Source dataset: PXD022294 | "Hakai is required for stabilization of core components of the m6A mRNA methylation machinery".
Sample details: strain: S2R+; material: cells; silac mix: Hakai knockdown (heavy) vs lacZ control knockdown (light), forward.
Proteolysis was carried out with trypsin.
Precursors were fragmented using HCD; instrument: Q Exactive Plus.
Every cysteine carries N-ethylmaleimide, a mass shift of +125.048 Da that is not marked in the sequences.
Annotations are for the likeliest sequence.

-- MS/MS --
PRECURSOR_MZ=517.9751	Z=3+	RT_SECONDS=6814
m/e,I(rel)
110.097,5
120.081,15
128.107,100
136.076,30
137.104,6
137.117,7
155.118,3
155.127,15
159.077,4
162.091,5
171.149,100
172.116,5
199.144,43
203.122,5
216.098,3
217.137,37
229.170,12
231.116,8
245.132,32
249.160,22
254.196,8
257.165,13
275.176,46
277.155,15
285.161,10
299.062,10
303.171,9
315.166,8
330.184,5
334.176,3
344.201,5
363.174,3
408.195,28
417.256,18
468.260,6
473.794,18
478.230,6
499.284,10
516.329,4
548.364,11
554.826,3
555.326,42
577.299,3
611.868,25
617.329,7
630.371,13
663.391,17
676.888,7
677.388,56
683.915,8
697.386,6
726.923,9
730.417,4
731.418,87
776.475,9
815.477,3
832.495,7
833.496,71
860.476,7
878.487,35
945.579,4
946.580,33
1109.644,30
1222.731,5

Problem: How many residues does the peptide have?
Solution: Its length is 13 residues.

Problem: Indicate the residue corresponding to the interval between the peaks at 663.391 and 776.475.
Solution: The spacing comes out at 113.084. That corresponds to leucine or isoleucine (L/I), residue mass 113.084.

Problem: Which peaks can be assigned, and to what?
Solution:
m/z 155.127: y1 +K(+8.01)
m/z 548.364: y4 +NIR(+10.01)
m/z 663.391: y5 +D
m/z 776.475: y6 +L
m/z 833.496: y7 +G
m/z 417.256: y7²⁺
m/z 946.580: y8 +L
m/z 473.794: y8²⁺
m/z 1109.644: y9 +Y
m/z 555.326: y9²⁺
m/z 1222.731: y10 +L
m/z 611.868: y10²⁺
m/z 677.388: y11²⁺ +M
m/z 726.923: y12²⁺ +V
m/z 199.144: b2 +VV
m/z 330.184: b3 +M
m/z 137.117: y1-H2O
m/z 171.149: a2
m/z 203.122: int. VM-CO
m/z 217.137: int. ML-CO
m/z 231.116: int. VM
m/z 245.132: int. ML
m/z 249.160: int. LY-CO
m/z 277.155: int. LY
m/z 334.176: int. YLG
m/z 344.201: int. VML
m/z 408.195: int. MLY
m/z 136.076: imm(Y)

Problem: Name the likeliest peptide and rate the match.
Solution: VVMLYLGLDNIR(+10.01)K(+8.01) (very strong, 99%)

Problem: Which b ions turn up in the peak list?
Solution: b2 and b3.

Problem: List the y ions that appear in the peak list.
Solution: y1, y4, y5, y6, y7, y8, y9, y10, y11 and y12.

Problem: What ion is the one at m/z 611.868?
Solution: The annotation at m/z 611.868 is y10²⁺, which stands for the last 10 residues (LYLGLDNIRK), charge 2+.